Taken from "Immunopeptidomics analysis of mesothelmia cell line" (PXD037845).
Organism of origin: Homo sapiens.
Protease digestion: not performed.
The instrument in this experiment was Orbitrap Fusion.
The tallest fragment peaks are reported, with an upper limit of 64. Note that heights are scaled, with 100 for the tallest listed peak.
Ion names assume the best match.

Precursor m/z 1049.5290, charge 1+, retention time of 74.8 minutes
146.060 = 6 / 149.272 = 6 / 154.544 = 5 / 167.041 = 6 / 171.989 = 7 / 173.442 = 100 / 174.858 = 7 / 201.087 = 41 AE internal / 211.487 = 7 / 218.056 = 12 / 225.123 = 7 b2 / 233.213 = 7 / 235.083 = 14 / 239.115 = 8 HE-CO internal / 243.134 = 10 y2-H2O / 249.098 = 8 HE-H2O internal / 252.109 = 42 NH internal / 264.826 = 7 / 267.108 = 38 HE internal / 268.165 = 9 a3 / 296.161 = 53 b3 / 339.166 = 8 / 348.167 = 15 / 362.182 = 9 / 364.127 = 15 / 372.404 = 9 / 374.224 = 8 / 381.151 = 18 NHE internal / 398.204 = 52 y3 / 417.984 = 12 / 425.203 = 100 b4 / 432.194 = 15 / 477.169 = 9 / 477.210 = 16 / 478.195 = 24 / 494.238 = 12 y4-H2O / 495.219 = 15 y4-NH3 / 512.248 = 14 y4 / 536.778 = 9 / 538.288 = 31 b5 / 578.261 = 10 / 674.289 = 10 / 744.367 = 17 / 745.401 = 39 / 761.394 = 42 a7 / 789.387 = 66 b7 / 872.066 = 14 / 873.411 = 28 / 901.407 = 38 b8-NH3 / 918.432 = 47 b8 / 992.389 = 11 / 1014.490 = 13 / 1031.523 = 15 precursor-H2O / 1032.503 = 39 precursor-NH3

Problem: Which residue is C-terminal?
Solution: Leucine or isoleucine (L/I).

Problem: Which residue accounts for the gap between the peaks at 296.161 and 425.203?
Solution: With a residue mass of 129.043, glutamate (E) matches the gap of 129.042.

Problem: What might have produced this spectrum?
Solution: {"[Gln->pyro-Glu]-QIAELNHEL": 0.99}

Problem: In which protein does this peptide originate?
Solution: Ecotropic viral integration site 5 protein homolog (EVI5, O60447), residues 699 to 707.

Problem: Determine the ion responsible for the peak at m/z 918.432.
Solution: The ion b8 accounts for m/z 918.432: the first 8 residues (QIAELNHE), charge 1+.

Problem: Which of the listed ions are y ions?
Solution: y3 and y4.